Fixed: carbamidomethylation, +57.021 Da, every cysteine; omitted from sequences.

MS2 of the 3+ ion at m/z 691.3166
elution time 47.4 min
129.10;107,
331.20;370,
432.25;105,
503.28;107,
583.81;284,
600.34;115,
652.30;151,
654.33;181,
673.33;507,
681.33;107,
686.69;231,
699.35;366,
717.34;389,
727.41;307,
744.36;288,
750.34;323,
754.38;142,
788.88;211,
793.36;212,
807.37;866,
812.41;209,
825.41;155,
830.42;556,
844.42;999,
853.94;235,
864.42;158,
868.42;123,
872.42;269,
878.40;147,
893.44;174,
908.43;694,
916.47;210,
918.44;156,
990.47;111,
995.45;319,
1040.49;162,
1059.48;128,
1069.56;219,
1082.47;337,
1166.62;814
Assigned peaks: y3 331.20, y4 432.25, y5 503.28, y7 750.34, y8 807.37, y9 908.43, y10 995.45, y11 1082.47, b7 717.34, b8 830.42, b9 990.47, y1-H2O 129.10, b8-H2O 812.41, b10-H2O 1059.48
Potential peptides:
1. LKADDSSLCSSTGSCATPSK - 99%
Modifications: only the fixed ones
Calculated monoisotopic mass: 2070.9198 Da
Error: +3.9 ppm
Share of listed intensity explained: 40%
Residues the ladder does not order: L1-S7, S14-C15, P18-K20

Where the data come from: The study's record names Homo sapiens and Toxoplasma gondii RH. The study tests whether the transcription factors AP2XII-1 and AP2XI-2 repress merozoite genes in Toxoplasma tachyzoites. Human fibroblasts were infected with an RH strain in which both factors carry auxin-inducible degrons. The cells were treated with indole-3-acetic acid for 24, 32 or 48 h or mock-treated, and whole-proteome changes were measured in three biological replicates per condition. The sample: strain: RH AP2XII-1 mAID / AP2XI-2 mAID; material: infected human foreskin fibroblast cells; genotype: AP2XII-1 and AP2XI-2 conditional double knockdown (auxin-inducible degron); treatment: indole-3-acetic acid (AP2 depletion); time: 48 h; medium: DMEM with 10% fetal bovine serum. Proteins were subjected to digestion with trypsin. Measured on Q Exactive HF.